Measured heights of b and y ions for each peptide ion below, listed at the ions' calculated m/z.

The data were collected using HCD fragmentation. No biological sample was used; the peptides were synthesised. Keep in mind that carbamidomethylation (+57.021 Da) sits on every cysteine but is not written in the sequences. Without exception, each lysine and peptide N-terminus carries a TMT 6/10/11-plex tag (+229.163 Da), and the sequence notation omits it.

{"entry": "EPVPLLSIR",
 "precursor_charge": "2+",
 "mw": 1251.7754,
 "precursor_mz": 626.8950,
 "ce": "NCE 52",
 "m_z": [175.119,288.203,359.213,375.235,456.266,488.319,555.334,601.403,652.387,698.456,765.471,797.524,878.555,894.577],
 "h": [100.0,14.0,96.0,12.0,50.0,8.0,77.0,3.0,3.0,13.0,10.0,1.0,1.0,12.0],
 "ann": ["y1","y2","b1","y3","b2","y4","b3","y5","b4","y6","b5","y7","b6","y8"]}

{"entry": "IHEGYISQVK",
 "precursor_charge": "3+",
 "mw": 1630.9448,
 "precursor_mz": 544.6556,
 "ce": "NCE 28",
 "m_z": [333.692,376.276,415.224,471.766,475.344,480.313,515.282,579.311,603.403,628.845,666.377,690.435,803.519,829.441,942.525],
 "h": [30.8,69.2,100.0,38.5,69.2,7.7,23.1,23.1,30.8,7.7,15.4,92.3,7.7,30.8,15.4],
 "ann": ["b4++","y1","b5++","b6++","y2","b2","b7++","b8++","y3","b9++","b4","y4","y5","b5","b6"]}

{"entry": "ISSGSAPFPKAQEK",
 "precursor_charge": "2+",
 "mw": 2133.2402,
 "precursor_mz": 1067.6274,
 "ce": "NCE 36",
 "m_z": [343.254,376.276,430.286,505.318,517.318,574.340,633.377,661.372,701.927,704.414,715.924,732.409,737.445,751.443,815.472,829.462,852.988,879.993,896.504,976.530,1158.725,1305.793,1402.846,1430.841,1473.883,1501.878,1629.937,1704.969,1792.000],
 "h": [59.0,58.0,29.0,17.0,17.0,12.0,47.0,83.0,47.0,76.0,13.0,99.0,14.0,8.0,13.0,10.0,8.0,9.0,22.0,46.0,100.0,8.0,72.0,9.0,12.0,7.0,8.0,7.0,13.0],
 "ann": ["b1","y1","b2","y2","b3","b4","y3","b5","y8++","y4","b10++","b6","y9++","b11++","b12++","b7","y12++","b13++","y13++","b8","y6","y7","y8","b10","y9","b11","b12","y12","y13"]}

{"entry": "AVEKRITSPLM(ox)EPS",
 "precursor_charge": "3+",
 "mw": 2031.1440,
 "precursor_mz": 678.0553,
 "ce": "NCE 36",
 "m_z": [106.050,203.103,301.207,332.145,400.276,521.842,529.318,578.384,628.908,720.951,777.493,851.010,915.532],
 "h": [6.0,100.0,3.0,2.0,2.0,3.0,3.0,1.0,3.0,3.0,21.0,8.0,9.0],
 "ann": ["y1","y2","b1","y3","b2","b5++","b3","b6++","b7++","b9++","b10++","b11++","b12++"]}

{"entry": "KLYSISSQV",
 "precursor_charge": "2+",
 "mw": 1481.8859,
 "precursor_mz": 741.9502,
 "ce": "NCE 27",
 "m_z": [246.145,333.177,420.209,475.807,532.349,575.865,587.428,619.381,683.411,700.512,863.576,950.608,1063.692,1150.724,1237.756],
 "h": [11.0,6.0,5.0,11.0,28.0,27.0,6.0,32.0,100.0,4.0,6.0,4.0,8.0,6.0,6.0],
 "ann": ["y2","y3","y4","b4++","b5++","b6++","b1","b7++","b8++","b2","b3","b4","b5","b6","b7"]}

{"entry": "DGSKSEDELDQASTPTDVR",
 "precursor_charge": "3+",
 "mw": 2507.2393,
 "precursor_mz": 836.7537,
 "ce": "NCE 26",
 "m_z": [175.119,274.187,345.197,423.758,489.251,531.795,587.315,589.309,653.830,688.362,710.372,767.885,775.394,831.915,846.432,867.433,910.949,961.473,974.490,1082.532,1089.517,1118.037,1167.571,1202.601,1306.653,1331.644,1446.671,1534.764,1662.745],
 "h": [20.7,100.0,12.1,3.4,1.7,8.6,10.3,43.1,22.4,5.2,10.3,48.3,10.3,17.2,10.3,15.5,8.6,5.2,19.0,5.2,6.9,13.8,5.2,5.2,1.7,8.6,3.4,3.4,1.7],
 "ann": ["y1","y2","b1","b4++","b3","b6++","y5","b7++","b8++","y6","b9++","b10++","y7","b11++","y8","b12++","b13++","b14++","y9","y18++","y10","b17++","b18++","y11","b8","y12","y13","b10","y15"]}

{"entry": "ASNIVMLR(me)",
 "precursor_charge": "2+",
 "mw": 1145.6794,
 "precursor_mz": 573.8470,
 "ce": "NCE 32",
 "m_z": [189.135,301.207,302.219,388.239,433.259,502.282,532.328,615.366,645.412,714.435,759.455,845.475,846.487,958.559],
 "h": [100.0,25.0,14.0,7.0,5.0,19.0,6.0,46.0,6.0,63.0,6.0,64.0,54.0,38.0],
 "ann": ["y1","b1","y2","b2","y3","b3","y4","b4","y5","b5","y6","b6","y7","b7"]}

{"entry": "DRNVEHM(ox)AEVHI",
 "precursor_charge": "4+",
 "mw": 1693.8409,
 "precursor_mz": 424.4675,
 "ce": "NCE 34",
 "m_z": [132.102,251.153,269.161,308.174,327.509,345.197,357.708,368.229,376.520,400.199,422.230,443.214,490.759,497.272,564.277,568.309,599.795,664.317,713.851,715.344,843.452],
 "h": [13.0,7.0,28.0,6.0,23.0,6.0,8.0,8.0,23.0,10.0,100.0,15.0,76.0,6.0,8.0,16.0,6.0,25.0,5.0,1.0,6.0],
 "ann": ["y1","b2++","y2","b3++","b6+++","b1","b4++","y3","b7+++","b8+++","b5++","b9+++","b6++","y4","b7++","y5","b8++","b9++","b10++","y6","b5"]}